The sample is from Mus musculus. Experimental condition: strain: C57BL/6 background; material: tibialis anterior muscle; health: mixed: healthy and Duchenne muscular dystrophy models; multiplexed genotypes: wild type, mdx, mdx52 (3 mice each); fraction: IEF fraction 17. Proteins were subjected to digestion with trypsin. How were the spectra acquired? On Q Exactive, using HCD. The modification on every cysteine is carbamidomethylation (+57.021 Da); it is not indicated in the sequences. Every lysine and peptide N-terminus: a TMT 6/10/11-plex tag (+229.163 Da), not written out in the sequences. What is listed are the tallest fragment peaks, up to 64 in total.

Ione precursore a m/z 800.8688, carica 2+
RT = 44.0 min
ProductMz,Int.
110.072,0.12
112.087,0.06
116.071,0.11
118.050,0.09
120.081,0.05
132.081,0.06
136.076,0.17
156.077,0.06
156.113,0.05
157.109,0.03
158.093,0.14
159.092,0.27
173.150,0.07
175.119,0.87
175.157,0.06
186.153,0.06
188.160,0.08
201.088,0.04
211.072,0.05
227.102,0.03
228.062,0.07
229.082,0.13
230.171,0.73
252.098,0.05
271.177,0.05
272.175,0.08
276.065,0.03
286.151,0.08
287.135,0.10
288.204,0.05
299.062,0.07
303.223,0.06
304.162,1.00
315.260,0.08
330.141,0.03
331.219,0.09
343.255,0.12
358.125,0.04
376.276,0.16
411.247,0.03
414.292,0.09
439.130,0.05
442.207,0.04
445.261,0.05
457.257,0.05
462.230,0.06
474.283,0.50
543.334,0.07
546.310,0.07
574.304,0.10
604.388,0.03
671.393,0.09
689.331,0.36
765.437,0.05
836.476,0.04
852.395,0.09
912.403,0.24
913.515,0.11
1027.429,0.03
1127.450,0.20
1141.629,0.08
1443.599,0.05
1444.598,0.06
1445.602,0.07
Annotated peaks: {"175.12": "y1", "288.20": "y2", "474.28": "y3", "912.40": "y6", "1027.43": "y7", "331.22": "b1", "445.26": "b2", "574.30": "b3", "689.33": "b4", "852.40": "b5", "1127.45": "b7", "157.11": "y1-H2O", "158.09": "y1-NH3", "271.18": "y2-NH3", "457.26": "y3-NH3", "303.22": "a1", "546.31": "a3", "276.07": "int. CD", "439.13": "int. DYC", "112.09": "immonium R-NH3", "136.08": "immonium Y", "159.09": "immonium W", "230.17": "cleaved tag"}
Sequences that fit:
1. TNEDYCDWIR (firm)
Mods: only the fixed ones; Monoisotopic mass: 1599.7190 Da; Precursor error: +2.5 ppm; Matched intensity: 53%; Backbone bonds with an ion: 8 of 9; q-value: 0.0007; Protein: Ubiquitin thioesterase OTU1 (Yod1, Q8CB27); Residues: 200-209; Species: Mus musculus